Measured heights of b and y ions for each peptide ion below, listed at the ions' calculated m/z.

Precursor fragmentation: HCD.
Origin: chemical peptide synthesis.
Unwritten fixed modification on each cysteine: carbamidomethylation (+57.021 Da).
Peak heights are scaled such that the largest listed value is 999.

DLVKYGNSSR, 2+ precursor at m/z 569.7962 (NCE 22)
175.119   60 <y1>
229.118   659 <b2>
262.151   20 <y2>
328.187   420 <b3>
349.183   30 <y3>
406.206   809 <y7++>
455.741   749 <y8++>
463.226   60 <y4>
512.283   539 <y9++>
520.247   599 <y5>
619.345   220 <b5>
676.366   20 <b6>
683.311   999 <y6>
811.406   539 <y7>
910.474   110 <y8>

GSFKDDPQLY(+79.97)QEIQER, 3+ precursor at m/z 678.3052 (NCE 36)
145.061   120 <b2>
175.119   729 <y1>
304.162   260 <y2>
432.220   629 <y3>
535.251   80 <b5>
545.304   819 <y4>
650.278   999 <b6>
674.347   769 <y5>
692.319   70 <y10++>
747.331   90 <b7>
802.405   899 <y6>
875.389   719 <b8>
988.473   210 <b9>
1045.435   709 <y7>
1158.519   340 <y8>

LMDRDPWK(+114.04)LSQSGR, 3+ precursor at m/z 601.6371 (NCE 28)
175.119   40 <y1>
224.119   10 <y4++>
232.140   40 <y2>
245.132   40 <b2>
316.147   10 <b5++>
319.172   120 <y3>
324.177   10 <y6++>
360.159   20 <b3>
445.246   150 <y7++>
447.231   180 <y4>
457.713   20 <b7++>
516.260   50 <b4>
534.263   969 <y5>
538.286   60 <y8++>
578.782   430 <b8++>
586.812   549 <y9++>
631.287   669 <b5>
635.324   120 <b9++>
644.326   20 <y10++>
647.347   999 <y6>
678.840   40 <b10++>
722.376   70 <y11++>
728.340   60 <b6>
742.869   20 <b11++>
779.890   519 <y12++>
845.410   380 <y13++>
889.485   230 <y7>
914.419   360 <b7>
1075.564   20 <y8>
1156.557   70 <b8>

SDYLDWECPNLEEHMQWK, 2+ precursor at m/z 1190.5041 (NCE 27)
333.192   230 <y2>
366.130   310 <b3>
592.291   130 <y4>
594.241   200 <b5>
729.350   270 <y5>
736.326   210 <y11++>
780.320   190 <b6>
893.887   380 <y13++>
909.362   210 <b7>
951.401   260 <y14++>
987.435   160 <y7>
1007.943   120 <y15++>
1089.475   130 <y16++>
1311.615   999 <y10>
1471.646   589 <y11>
1600.688   300 <y12>
1901.795   130 <y14>

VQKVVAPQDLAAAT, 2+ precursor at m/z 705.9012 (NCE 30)
120.066   270 <y1>
191.103   370 <y2>
228.134   529 <b2>
262.140   50 <y3>
333.177   80 <y4>
356.229   220 <b3>
455.298   519 <b4>
483.274   869 <b9++>
539.816   569 <b10++>
554.366   629 <b5>
575.335   410 <b11++>
610.854   200 <b12++>
625.403   999 <b6>
646.372   70 <b13++>
786.399   440 <y8>
850.515   60 <b8>
857.436   160 <y9>
965.541   350 <b9>
1078.625   130 <b10>
1149.663   230 <b11>
1220.700   170 <b12>

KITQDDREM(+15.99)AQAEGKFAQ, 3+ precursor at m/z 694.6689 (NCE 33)
147.076   999 <y1>
218.114   161 <y2>
242.186   290 <b2>
343.234   64 <b3>
365.182   64 <y3>
493.277   64 <y4>
493.749   64 <b8++>
550.298   129 <y5>
586.320   64 <b5>
602.785   97 <b10++>
666.814   226 <b11++>
679.341   64 <y6>
701.346   64 <b6>
702.333   258 <b12++>
748.844   97 <y13++>
766.854   354 <b13++>
795.365   354 <b14++>
806.357   97 <y14++>
870.386   64 <y15++>
920.910   322 <y16++>
949.474   64 <y9>
977.452   97 <y17++>
1204.563   97 <b10>

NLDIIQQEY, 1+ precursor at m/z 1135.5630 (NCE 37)
182.081   90 <y1>
228.134   999 <b2>
343.161   869 <b3>
456.245   170 <b4>
569.329   20 <b5>

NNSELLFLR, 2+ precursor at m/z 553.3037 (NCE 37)
175.119   400 <y1>
229.093   320 <b2>
288.203   210 <y2>
316.125   90 <b3>
435.271   659 <y3>
445.168   20 <b4>
548.355   919 <y4>
661.440   999 <y5>
790.482   639 <y6>
877.514   999 <y7>
991.557   80 <y8>

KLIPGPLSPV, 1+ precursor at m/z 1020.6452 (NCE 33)
215.139   110 <y2>
242.186   10 <b2>
302.171   90 <y3>
355.270   60 <b3>
452.323   30 <b4>
509.345   60 <b5>
512.308   120 <y5>
569.329   30 <y6>
606.397   30 <b6>
666.382   999 <y7>
719.481   70 <b7>
779.466   110 <y8>
806.513   170 <b8>

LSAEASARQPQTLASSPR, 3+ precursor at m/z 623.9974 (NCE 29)
201.123   170 <b2>
272.160   30 <b3>
359.204   20 <y3>
401.203   60 <b4>
446.236   90 <y4>
457.738   20 <b9++>
472.240   20 <b5>
478.762   70 <y9++>
517.273   220 <y5>
570.294   10 <b11++>
620.841   110 <y11++>
630.357   120 <y6>
656.360   210 <y12++>
699.876   719 <y13++>
731.405   190 <y7>
735.395   999 <y14++>
786.410   30 <b8>
799.910   599 <b16++>
835.434   979 <y16++>
859.463   30 <y8>
878.950   699 <y17++>
914.469   90 <b9>
956.516   60 <y9>
1084.575   10 <y10>
1240.628   10 <b12>

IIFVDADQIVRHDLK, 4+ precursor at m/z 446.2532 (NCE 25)
147.113   90 <y1>
227.175   230 <b2>
260.197   220 <y2>
374.244   80 <b3>
384.230   60 <y6++>
440.772   80 <y7++>
473.312   20 <b4>
504.801   100 <y8++>
519.279   60 <y13+++>
562.315   160 <y9++>
588.339   30 <b5>
597.833   220 <y10++>
655.347   999 <y11++>
704.881   340 <y12++>
778.415   100 <y13++>

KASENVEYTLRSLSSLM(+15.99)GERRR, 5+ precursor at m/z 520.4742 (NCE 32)
163.112   20 <y3+++>
175.119   210 <y1>
200.139   50 <b2>
244.164   80 <y3++>
265.632   30 <b5++>
287.171   40 <b3>
315.166   20 <b6++>
337.196   20 <y5++>
369.861   10 <y9+++>
410.714   20 <y6++>
416.214   140 <b4>
488.600   30 <y12+++>
510.772   40 <y8++>
526.295   120 <y13+++>
530.257   390 <b5>
554.288   180 <y9++>
559.977   420 <y14+++>
614.332   999 <y15+++>
629.325   240 <b6>
646.336   50 <b11++>
654.346   20 <y11++>
657.346   589 <y16+++>
690.369   50 <y17+++>
728.383   20 <y18+++>
758.368   60 <b7>

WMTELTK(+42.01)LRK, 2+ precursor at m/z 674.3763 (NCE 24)
147.113   80 <y1>
303.214   30 <y2>
318.127   260 <b2>
416.298   90 <y3>
419.175   120 <b3>
515.816   519 <y8++>
548.217   40 <b4>
581.337   300 <y9++>
586.404   50 <y4>
601.324   120 <b9++>
687.451   350 <y5>
800.535   300 <y6>
929.578   200 <y7>
1030.625   999 <y8>
1161.666   160 <y9>
1201.640   40 <b9>

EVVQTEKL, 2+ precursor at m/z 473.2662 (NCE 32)
132.102   250 <y1>
229.118   562 <b2>
260.197   958 <y2>
309.676   62 <y5++>
328.187   42 <b3>
389.239   270 <y3>
490.287   999 <y4>
618.346   666 <y5>
717.414   999 <y6>
816.483   83 <y7>